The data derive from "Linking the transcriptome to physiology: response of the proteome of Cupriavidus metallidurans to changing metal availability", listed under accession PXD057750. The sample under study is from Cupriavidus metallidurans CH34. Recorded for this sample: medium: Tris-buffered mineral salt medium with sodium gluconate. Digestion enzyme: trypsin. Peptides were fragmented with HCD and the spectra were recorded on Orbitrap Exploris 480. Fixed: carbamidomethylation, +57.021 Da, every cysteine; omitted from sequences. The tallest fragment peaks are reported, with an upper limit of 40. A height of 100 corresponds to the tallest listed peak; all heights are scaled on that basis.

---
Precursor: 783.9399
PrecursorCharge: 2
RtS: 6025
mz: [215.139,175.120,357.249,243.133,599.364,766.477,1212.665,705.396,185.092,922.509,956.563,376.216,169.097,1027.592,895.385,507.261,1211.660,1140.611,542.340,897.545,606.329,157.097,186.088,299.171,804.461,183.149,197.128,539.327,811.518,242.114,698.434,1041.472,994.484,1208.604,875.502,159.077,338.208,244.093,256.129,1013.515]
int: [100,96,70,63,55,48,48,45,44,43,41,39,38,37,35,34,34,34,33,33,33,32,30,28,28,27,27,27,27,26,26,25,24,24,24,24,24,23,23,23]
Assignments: [(357.25, "y3+ +PLK"), (542.34, "y5+ +GQ"), (897.55, "y8+ +IEL"), (1140.61, "y10+ +NE"), (1211.66, "y11+ +A"), (606.33, "y11++"), (243.13, "b2+ +EI"), (338.21, "b3-H2O+"), (215.14, "a2+"), (299.17, "internal LAN"), (1212.67, "y11+ isotope")]
Shortlist:
1. EILANEIELGQPLK	highly likely, 90%
Modified residues: none | Elemental formula: C70H119N17O23 | Calculated mass: 1565.8665 Da | Matched intensity: 33% | Bonds covered: 6 of 13 | Stretches of unproven order: E1-I2, N5-E6, I7-L9, G10-Q11, P12-K14